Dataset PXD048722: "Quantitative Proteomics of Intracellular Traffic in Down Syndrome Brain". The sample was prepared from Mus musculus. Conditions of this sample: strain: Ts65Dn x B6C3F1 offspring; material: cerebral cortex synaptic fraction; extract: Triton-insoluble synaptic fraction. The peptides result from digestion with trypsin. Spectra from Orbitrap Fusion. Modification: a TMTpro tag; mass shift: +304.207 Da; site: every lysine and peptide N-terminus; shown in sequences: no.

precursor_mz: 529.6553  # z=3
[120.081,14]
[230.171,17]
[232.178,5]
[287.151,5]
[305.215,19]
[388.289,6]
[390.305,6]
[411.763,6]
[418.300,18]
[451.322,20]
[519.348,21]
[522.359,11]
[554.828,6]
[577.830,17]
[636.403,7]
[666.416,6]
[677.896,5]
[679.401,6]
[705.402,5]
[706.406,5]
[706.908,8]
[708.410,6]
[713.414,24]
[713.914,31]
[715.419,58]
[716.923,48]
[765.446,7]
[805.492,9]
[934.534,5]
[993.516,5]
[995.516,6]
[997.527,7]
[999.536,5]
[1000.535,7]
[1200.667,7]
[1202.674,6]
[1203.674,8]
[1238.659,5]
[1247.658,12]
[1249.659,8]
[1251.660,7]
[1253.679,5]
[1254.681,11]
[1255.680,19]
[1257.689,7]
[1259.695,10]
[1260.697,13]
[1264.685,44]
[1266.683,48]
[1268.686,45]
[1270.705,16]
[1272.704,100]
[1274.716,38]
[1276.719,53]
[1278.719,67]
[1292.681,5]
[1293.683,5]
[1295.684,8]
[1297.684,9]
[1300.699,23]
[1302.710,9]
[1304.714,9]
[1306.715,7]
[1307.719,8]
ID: LTFRENAK
Match confidence: probable, 90%
Mods: only the fixed ones
Molecular formula: C59[13C]14H121N15[15N]4O19
Monoisotopic mass: 1585.9437 Da
Mass error: +0.2 ppm
Matched intensity: 14%
Cleavages seen: 7 of 7
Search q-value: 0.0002
Protein: Microtubule-associated protein tau (Mapt, P10637)
Location: 668-675
Species: Mus musculus
Precursor neutral mass: 1585.944 Da
Order taken from the database: none
Fragment matches:
[120.081,14] [imm(F)]
[230.171,17] [n/a]
[232.178,5] [n/a]
[287.151,5] [n/a]
[305.215,19] [tag ion]
[388.289,6] [n/a]
[390.305,6] [a1]
[411.763,6] [b4^2]
[418.300,18] [b1]
[451.322,20] [y1]
[519.348,21] [b2]
[522.359,11] [y2]
[554.828,6] [n/a]
[577.830,17] [n/a]
[636.403,7] [y3]
[666.416,6] [b3]
[677.896,5] [n/a]
[679.401,6] [n/a]
[705.402,5] [n/a]
[706.406,5] [n/a]
[706.908,8] [n/a]
[708.410,6] [n/a]
[713.414,24] [n/a]
[713.914,31] [n/a]
[715.419,58] [n/a]
[716.923,48] [n/a]
[765.446,7] [y4]
[805.492,9] [b4-17]
[934.534,5] [b5-17]
[993.516,5] [n/a]
[995.516,6] [n/a]
[997.527,7] [n/a]
[999.536,5] [n/a]
[1000.535,7] [n/a]
[1200.667,7] [n/a]
[1202.674,6] [n/a]
[1203.674,8] [n/a]
[1238.659,5] [n/a]
[1247.658,12] [n/a]
[1249.659,8] [n/a]
[1251.660,7] [n/a]
[1253.679,5] [n/a]
[1254.681,11] [n/a]
[1255.680,19] [n/a]
[1257.689,7] [n/a]
[1259.695,10] [n/a]
[1260.697,13] [n/a]
[1264.685,44] [n/a]
[1266.683,48] [n/a]
[1268.686,45] [n/a]
[1270.705,16] [n/a]
[1272.704,100] [n/a]
[1274.716,38] [n/a]
[1276.719,53] [n/a]
[1278.719,67] [n/a]
[1292.681,5] [n/a]
[1293.683,5] [n/a]
[1295.684,8] [n/a]
[1297.684,9] [n/a]
[1300.699,23] [n/a]
[1302.710,9] [n/a]
[1304.714,9] [n/a]
[1306.715,7] [n/a]
[1307.719,8] [n/a]